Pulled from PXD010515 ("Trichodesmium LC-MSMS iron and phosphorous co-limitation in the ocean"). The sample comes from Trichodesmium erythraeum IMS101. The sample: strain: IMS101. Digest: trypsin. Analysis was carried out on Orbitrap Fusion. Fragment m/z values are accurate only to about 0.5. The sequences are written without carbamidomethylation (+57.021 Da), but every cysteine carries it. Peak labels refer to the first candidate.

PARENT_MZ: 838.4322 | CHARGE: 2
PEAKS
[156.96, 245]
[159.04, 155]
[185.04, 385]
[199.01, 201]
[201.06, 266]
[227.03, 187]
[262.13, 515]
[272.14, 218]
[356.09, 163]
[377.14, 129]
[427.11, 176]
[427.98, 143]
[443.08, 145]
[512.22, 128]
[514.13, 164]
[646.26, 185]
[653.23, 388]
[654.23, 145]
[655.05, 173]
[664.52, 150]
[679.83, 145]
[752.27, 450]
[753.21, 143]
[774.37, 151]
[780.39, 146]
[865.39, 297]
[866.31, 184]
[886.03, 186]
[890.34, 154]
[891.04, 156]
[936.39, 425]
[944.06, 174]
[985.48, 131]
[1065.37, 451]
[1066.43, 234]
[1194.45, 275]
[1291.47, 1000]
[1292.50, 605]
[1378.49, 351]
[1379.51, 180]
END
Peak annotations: a2 or y1-H2O at 156.96; b2 at 185.04; y2 at 262.13; y3 at 377.14; y11^2 at 646.26; y5 at 653.23; y5+i at 654.23; y6 at 752.27; y6+i at 753.21; y7 at 865.39; y7+i at 866.31; y8 at 936.39; y9 at 1065.37; y9+i at 1066.43; y10 at 1194.45; y11 at 1291.47; y11+i at 1292.50; y12 at 1378.49; y12+i at 1379.51
Proposed peptide: LAISPEEAIVFEDSR
Certainty: 0.99
Competing matches: n/a
Monoisotopic mass: 1674.8465 Da | Precursor mass error: +2.0 ppm | Intensity explained: 65% | Protein match: HAD-superfamily hydrolase, subfamily IA, variant 3 (Tery_2465, Q111Z8) | Stretches of unproven order: L1-A2, F11-E12, S14-R15